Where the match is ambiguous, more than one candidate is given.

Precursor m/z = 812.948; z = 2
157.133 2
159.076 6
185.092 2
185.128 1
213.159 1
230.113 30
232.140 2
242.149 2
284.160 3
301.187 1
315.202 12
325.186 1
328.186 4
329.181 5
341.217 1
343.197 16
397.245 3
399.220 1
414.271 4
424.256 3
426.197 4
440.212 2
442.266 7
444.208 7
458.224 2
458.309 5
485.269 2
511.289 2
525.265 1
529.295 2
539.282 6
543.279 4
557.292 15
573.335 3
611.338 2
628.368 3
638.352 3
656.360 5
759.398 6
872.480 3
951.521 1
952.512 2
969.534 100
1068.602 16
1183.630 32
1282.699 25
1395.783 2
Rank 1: TGAIVDVPIGEDLLGR (99%)
Chemical formula: C71H121N19O24 | Calculated monoisotopic mass: 1623.8832 Da | Explained intensity: 90% | Bond coverage: 11 of 15 | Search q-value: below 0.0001 | Species: Nezara viridula | Order not fixed by the main ion series: T1-G2, G10-E11, G15-R16
Marked peaks: 969.53: y9, 1183.63: y11, 230.11: b3, 1282.70: y12, 343.20: b4, 1068.60: y10, 557.29: b6, 315.20: a4, 442.27: b5, 159.08: b2, 539.28: b6-H2O, 759.40: y7, 656.36: b7, 458.31: y4, 414.27: a5, 328.19: internal-IVD, 573.34: y5, 872.48: y8, 638.35: b7-H2O, 424.26: b5-H2O, 628.37: a7, 485.27: y9(2+), 232.14: y2, 529.30: a6, 242.15: internal-GAI, 952.51: y9-NH3, 157.13: internal-AI-CO, 1395.78: y13, 325.19: b4-H2O, 951.52: y9-H2O, 213.16: internal-IV, 341.22: internal-GAIV, 399.22: internal-AIVD, 185.13: internal-AI

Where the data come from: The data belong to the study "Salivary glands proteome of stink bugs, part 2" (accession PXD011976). The sample comes from Nezara viridula. Experimental condition: material: salivary glands; sex and stage: mature female; extract: soluble protein extract, trypsin digest. Digestion was done with trypsin. Recorded on Q Exactive Plus.